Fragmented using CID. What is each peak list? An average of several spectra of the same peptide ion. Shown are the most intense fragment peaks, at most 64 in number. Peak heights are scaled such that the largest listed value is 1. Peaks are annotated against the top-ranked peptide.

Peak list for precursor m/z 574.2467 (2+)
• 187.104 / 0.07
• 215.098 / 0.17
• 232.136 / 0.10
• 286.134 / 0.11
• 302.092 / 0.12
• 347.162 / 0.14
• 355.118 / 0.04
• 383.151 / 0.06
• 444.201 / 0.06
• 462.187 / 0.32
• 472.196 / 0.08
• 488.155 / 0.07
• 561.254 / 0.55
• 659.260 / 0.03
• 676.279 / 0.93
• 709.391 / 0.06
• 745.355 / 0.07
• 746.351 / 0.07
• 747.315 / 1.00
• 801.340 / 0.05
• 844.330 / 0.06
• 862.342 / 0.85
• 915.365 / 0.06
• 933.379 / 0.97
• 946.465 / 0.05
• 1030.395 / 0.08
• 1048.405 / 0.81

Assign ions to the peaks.
mz,ion
232.136,y2 +GR
347.162,y3 +D
462.187,y4 +D
561.254,y5 +V
676.279,y6 +D
747.315,y7 +A
862.342,y8 +D
933.379,y9 +A
1048.405,y10 +D
215.098,b2 +VD
286.134,b3 +A
472.196,b5 +DA
844.330,y8-H2O
915.365,y9-H2O
1030.395,y10-H2O
383.151,b4-H2O
187.104,a2
444.201,a5
302.092,internal DAD

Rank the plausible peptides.
VDADADVDDGR (confident)